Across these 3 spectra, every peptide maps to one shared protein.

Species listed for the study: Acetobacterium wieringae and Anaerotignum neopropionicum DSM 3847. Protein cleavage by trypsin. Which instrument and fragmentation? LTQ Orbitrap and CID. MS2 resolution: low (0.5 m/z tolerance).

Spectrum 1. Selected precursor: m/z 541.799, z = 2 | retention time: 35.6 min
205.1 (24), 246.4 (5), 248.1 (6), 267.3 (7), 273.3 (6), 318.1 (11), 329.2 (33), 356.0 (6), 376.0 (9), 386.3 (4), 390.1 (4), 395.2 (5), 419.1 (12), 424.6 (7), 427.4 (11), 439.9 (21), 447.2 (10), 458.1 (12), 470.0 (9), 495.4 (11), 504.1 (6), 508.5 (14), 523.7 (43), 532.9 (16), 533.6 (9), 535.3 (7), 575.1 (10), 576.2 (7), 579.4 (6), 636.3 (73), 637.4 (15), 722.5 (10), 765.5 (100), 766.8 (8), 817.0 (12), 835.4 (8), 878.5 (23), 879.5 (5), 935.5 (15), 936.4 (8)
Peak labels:
mz,ion
205.1,b2+
248.1,y2+
318.1,b3+
439.9,y8++
447.2,b4+
508.5,y4+
532.9,p-H2O++
579.4,y5+
636.3,y6+
637.4,y6+ isotope
722.5,b7+
765.5,y7+
835.4,b8+
878.5,y8+
879.5,y8+ isotope
935.5,y9+
Assignment: FGLEGAFITK
ID confidence: confident

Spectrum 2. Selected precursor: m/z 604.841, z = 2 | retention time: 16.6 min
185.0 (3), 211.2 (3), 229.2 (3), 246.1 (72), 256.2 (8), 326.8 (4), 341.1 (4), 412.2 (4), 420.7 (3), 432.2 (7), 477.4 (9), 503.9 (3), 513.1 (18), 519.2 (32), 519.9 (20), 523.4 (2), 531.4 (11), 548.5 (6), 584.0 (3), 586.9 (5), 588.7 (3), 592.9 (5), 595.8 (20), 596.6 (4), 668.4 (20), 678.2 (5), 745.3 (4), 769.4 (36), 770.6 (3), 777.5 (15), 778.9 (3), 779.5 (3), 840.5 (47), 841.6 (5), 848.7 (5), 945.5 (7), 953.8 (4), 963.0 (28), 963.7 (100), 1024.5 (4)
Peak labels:
mz,ion
185.0,b2+
229.2,y2-NH3+
246.1,y2+
256.2,b3+
420.7,y8++
432.2,y4+
477.4,y9++
513.1,y10++ or y5-H2O+
523.4,b6-H2O+
531.4,y5+
548.5,y11++
595.8,p-H2O++
668.4,y6+
678.2,b7+
769.4,y7+
777.5,b8+
840.5,y8+
841.6,y8+ isotope
848.7,b9+
945.5,b10-H2O+
963.7,b10+
1024.5,y10+
Assignment: LAAIATHVADAR
ID confidence: confident

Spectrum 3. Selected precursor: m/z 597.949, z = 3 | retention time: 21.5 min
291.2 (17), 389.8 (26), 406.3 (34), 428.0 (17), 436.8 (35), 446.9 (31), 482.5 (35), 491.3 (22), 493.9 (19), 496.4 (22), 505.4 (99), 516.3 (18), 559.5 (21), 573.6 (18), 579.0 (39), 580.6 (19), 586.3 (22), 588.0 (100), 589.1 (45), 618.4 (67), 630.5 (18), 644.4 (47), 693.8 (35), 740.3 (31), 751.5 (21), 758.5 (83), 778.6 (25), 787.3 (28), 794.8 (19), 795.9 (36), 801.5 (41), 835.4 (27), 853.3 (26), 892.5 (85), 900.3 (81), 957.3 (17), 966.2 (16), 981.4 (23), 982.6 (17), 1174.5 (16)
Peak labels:
mz,ion
291.2,y3+
389.8,y7++
406.3,y4+
446.9,y9++
496.4,y10++
505.4,y5+
579.0,b12-H2O++
586.3,b5+
588.0,b12++
618.4,y6+
644.4,b13++
693.8,b14++
751.5,b15++
758.5,y16++
778.6,y7+
794.8,b16++
801.5,b8+
835.4,y8+
892.5,y9+
900.3,b9+
957.3,b10+
1174.5,b12+
Assignment: YLDGHGSAVGGC(+57.02)IVDSGK
ID confidence: confident

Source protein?
Methionine gamma-lyase (mdeA_1, A0A136WFP8, Anaerotignum neopropionicum).

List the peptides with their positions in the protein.
YLDGHGSAVGGCIVDSGK (209-226), FGLEGAFITK (255-264), LAAIATHVADAR (365-376).

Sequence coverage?
covered=40; length=428 residues; coverage=9%